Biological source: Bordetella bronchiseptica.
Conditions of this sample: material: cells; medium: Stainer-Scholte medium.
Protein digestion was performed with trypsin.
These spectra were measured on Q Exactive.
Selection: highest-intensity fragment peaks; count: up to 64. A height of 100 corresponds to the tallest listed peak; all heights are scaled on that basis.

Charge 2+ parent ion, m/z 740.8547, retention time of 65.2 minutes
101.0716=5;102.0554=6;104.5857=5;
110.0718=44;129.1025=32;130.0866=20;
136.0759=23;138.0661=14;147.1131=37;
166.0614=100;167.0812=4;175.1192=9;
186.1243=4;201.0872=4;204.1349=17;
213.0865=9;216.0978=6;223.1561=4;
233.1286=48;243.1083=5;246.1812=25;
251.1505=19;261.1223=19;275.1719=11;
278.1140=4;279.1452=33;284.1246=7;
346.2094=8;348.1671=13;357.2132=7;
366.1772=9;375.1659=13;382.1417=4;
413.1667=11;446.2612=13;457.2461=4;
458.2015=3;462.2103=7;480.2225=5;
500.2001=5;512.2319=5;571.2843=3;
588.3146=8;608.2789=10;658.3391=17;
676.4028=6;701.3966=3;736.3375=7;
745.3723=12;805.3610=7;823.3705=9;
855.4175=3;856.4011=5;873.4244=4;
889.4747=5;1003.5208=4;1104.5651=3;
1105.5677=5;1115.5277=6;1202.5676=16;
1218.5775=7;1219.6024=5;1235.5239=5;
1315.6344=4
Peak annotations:
147.1131: y(1)
246.1812: y(2)
446.2612: y(4)
658.3391: y(6)
745.3723: y(7)
873.4244: y(8)
1115.5277: y(10)
1202.5676: y(11)
166.0614: b(1)
279.1452: b(2)
366.1772: b(3)
480.2225: b(4)
608.2789: b(5)
736.3375: b(6)
823.3705: b(7)
1235.5239: b(11)
129.1025: y(1)-H2O
130.0866: y(1)-NH3
357.2132: y(3)-H2O
855.4175: y(8)-H2O
856.4011: y(8)-NH3
348.1671: b(3)-H2O
462.2103: b(4)-H2O
805.3610: b(7)-H2O
138.0661: a(1)
251.1505: a(2)
201.0872: int(AE)
213.0865: int(PD)
216.0978: int(QS)
243.1083: int(NQ)
284.1246: int(PDA)
413.1667: int(PDAE)
458.2015: int(SNQQ)
512.2319: int(PDAEV)
101.0716: immonium Q
102.0554: immonium E
110.0718: immonium H
Suggested sequence: [+27.9949]-HLSNQQSPDAEVK - probable
Chemical formula: C61H97N19O24; Calculated monoisotopic mass: 1479.6954 Da; Backbone bonds with an ion: 10 of 12; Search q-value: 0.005; From protein: Peptidase, S41 family (L490_0031, A0ABR4R8C3); Organism: Bordetella bronchiseptica; Observed mass: 1479.695 Da